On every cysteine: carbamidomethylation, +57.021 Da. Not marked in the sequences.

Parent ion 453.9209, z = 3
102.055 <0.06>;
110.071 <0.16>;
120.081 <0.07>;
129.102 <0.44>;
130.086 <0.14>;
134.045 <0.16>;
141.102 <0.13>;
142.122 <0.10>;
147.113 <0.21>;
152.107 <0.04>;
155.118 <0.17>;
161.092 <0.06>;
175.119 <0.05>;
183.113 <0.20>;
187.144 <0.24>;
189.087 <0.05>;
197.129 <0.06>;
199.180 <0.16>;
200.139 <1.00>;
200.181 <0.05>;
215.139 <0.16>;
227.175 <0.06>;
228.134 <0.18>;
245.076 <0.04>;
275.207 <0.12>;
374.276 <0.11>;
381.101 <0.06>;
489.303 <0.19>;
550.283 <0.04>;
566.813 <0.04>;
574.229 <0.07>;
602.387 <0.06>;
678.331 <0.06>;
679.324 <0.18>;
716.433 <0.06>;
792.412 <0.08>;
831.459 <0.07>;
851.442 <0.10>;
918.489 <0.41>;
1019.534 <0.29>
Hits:
- NILTSN[Deamidated]NIDVKK | fairly confident, 90%
- NILTSNN[Deamidated]IDVKK | doubtful, 5%
Molecular formula: C58H102N16O21 | Error: +0.2 ppm | Share of listed intensity explained: 70% | Backbone bonds with an ion: 10 of 11 | Protein: Apolipoprotein D (APOD, P05090) | Organism: Homo sapiens | Residues whose order the peaks leave open: N1-I2
Assigned peaks (first sequence):
* 129.102 = y1-H2O
* 130.086 = y1-NH3
* 147.113 = y1
* 161.092 = internal TS-CO
* 187.144 = internal LT-CO
* 189.087 = internal TS
* 197.129 = internal LT-H2O
* 199.180 = internal IL-CO
* 200.139 = a2
* 200.181 = internal IL-CO iso1
* 215.139 = internal LT
* 227.175 = internal IL
* 228.134 = b2
* 275.207 = y2
* 374.276 = y3
* 489.303 = y4
* 566.813 = y10^2
* 602.387 = y5
* 716.433 = y6
* 831.459 = y7
* 918.489 = y8
* 1019.534 = y9

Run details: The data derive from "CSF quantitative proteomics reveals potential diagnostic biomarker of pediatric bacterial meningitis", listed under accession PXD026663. The sample is from Homo sapiens. Conditions of this sample: material: cerebrospinal fluid. The protease used was trypsin. Which instrument? Q Exactive. Processing: isotope clusters collapsed and converted to charge 1; other peaks left as measured.